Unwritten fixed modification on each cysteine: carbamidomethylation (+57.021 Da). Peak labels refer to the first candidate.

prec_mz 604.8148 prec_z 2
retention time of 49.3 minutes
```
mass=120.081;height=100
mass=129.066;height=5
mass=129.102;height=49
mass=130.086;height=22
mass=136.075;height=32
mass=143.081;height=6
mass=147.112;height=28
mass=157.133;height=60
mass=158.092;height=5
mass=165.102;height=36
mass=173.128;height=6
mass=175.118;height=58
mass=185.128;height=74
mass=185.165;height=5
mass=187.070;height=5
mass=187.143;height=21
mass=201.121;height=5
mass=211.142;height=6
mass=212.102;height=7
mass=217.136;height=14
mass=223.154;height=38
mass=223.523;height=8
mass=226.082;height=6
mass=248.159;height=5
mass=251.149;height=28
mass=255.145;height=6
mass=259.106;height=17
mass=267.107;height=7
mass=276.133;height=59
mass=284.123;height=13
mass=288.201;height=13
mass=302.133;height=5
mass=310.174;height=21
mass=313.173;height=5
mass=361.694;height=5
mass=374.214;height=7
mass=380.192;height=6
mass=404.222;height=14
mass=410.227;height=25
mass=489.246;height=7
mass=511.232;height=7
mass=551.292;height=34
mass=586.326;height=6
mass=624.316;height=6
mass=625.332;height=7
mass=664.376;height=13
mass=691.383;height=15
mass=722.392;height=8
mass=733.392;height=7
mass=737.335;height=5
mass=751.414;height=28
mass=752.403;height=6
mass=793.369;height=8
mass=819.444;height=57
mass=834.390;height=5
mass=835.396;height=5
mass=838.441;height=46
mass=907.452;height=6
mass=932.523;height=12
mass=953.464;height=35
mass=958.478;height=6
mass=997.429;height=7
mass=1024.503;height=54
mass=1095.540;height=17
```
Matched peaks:
175.118,y1+ +R
404.222,y3+ +TQ
551.292,y4+ +F
664.376,y5+ +L
751.414,y6+ +S
838.441,y7+ +S
953.464,y8+ +N[Deamidated]
1024.503,y9+ +A
1095.540,y10+ +A
185.128,b2+ +LA
158.092,y1-NH3+
733.392,y6-H2O+
157.133,a2+
143.081,int. AA
173.128,int. SL-CO
187.070,int. AN[Deamidated]
201.121,int. SL
120.081,Imm-F
Proposed peptide: LAAN[Deamidated]SSLFTQR
Probability: 0.99
PTMs: deamidation on N4 | Molecular formula: C52H85N15O18 | Theoretical neutral mass: 1207.6197 Da | Error: -3.8 ppm | Share of listed intensity explained: 46% | Bonds covered: 9 of 10 | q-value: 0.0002 | From protein: Citron Rho-interacting kinase (Cit, P49025) | Order not fixed by the main ion series: T9-Q10

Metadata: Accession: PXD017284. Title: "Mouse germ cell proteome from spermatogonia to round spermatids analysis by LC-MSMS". The sample was taken from Mus musculus. Sample details: material: male germ cells; fraction: fraction 3. The protein sample was treated with trypsin for digestion. Fragmentation: HCD; instrument: Q Exactive HF.